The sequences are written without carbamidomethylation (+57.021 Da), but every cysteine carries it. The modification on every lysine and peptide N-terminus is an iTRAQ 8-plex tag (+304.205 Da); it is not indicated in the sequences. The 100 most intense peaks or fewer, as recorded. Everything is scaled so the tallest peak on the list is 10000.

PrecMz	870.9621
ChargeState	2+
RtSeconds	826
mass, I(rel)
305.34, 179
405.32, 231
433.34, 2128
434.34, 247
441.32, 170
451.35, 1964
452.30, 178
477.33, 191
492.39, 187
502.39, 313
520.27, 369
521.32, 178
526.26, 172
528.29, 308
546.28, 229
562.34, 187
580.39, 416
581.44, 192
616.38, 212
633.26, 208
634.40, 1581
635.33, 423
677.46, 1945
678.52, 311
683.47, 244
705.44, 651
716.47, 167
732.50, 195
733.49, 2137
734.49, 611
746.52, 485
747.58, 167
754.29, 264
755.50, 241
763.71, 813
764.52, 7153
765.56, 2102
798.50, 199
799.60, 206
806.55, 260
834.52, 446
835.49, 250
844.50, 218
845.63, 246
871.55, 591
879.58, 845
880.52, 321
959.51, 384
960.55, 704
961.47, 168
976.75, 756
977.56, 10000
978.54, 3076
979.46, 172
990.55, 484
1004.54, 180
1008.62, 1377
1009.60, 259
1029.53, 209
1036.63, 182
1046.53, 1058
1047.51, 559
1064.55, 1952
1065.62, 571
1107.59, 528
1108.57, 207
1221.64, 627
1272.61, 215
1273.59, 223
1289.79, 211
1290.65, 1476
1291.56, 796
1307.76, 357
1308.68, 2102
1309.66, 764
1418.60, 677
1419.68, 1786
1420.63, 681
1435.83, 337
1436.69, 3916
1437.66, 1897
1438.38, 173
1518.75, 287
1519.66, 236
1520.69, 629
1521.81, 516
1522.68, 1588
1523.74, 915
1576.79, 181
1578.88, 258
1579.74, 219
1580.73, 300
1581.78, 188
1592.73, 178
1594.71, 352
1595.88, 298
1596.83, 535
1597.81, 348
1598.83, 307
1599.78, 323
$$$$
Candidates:
#1 QSNVEDSPEK (prob. 99%)
Modified residues: only the fixed ones; Chemical formula: C59[13C]14H121N19[15N]2O27; Theoretical neutral mass: 1739.9151 Da; Bonds covered: 9 of 9; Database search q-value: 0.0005; Observed mass: 1739.910 Da
Marked peaks:
405.32 → a1
433.34 → b1
451.35 → y1
452.30 → y1 isotope
492.39 → a2
502.39 → b2-H2O
520.27 → b2
580.39 → y2
581.44 → y2 isotope
616.38 → b3-H2O
634.40 → b3
635.33 → b3 isotope
677.46 → y3
678.52 → y3 isotope
705.44 → a4
716.47 → b4-NH3
733.49 → b4
734.49 → b4 isotope
746.52 → y4-H2O
747.58 → y4-H2O isotope
764.52 → y4
765.56 → y4 isotope
834.52 → a5
844.50 → b5-H2O
879.58 → y5
880.52 → y5 isotope
959.51 → b6-H2O
960.55 → b6-NH3
961.47 → b6-NH3 isotope
977.56 → b6
978.54 → b6 isotope
990.55 → y6-H2O
1008.62 → y6
1009.60 → y6 isotope
1046.53 → b7-H2O
1064.55 → b7
1065.62 → b7 isotope
1107.59 → y7
1108.57 → y7 isotope
1221.64 → y8
1272.61 → b9-H2O
1273.59 → b9-NH3
1290.65 → b9
1291.56 → b9 isotope
1308.68 → y9
1309.66 → y9 isotope

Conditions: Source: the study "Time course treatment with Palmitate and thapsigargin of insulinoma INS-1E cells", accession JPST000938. Species sampled: Rattus rattus. Experimental condition: material: INS-1E insulinoma cells; strain: INS-1E. Digestion enzyme: trypsin. Instrument = LTQ Orbitrap Velos; fragmentation = CID. Expect fragment mass errors of up to 0.5 m/z.